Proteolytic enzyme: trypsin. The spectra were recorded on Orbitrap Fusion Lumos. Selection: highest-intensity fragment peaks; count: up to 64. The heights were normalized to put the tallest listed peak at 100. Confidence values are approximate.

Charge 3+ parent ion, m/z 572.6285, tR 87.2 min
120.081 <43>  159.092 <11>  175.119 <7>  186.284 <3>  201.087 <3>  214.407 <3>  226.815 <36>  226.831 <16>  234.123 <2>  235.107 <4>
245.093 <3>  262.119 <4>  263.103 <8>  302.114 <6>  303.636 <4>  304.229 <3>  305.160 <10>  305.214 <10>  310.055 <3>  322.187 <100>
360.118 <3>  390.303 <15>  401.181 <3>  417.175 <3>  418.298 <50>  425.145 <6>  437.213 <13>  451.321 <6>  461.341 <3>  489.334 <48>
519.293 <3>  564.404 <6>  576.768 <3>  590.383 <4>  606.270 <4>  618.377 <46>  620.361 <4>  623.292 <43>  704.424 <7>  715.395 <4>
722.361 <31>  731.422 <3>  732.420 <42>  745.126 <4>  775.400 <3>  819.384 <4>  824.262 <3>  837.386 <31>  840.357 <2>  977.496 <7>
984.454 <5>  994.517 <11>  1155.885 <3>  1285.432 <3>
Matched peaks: [(120.081, "F immonium"), (159.092, "W immonium"), (175.119, "y1"), (201.087, "int(AE)"), (234.123, "int(NF-28)"), (235.107, "int(FD-28)"), (262.119, "int(NF)"), (263.103, "int(FD)"), (302.114, "int(WD)"), (303.636, "y4-17^2"), (305.160, "y2-17"), (305.214, "whole tag"), (322.187, "y2"), (390.303, "a1"), (401.181, "int(DVW)"), (418.298, "b1"), (437.213, "y3"), (461.341, "a2"), (489.334, "b2"), (590.383, "a3"), (606.270, "y4-17"), (618.377, "b3"), (623.292, "y4"), (704.424, "a4"), (715.395, "b4-17"), (722.361, "y5"), (732.420, "b4"), (819.384, "y6-18"), (837.386, "y6"), (977.496, "b6-17"), (984.454, "y7"), (994.517, "b6")]
Peptide: [+304.2071]-IAENFDVWDFR, 99%
PTMs: a TMTpro tag on the N-terminus
Calculated mass: 1714.8640 Da
Matched intensity: 83%
Backbone bonds with an ion: 10 of 10
Precursor neutral mass: 1714.864 Da
Order taken from the database: none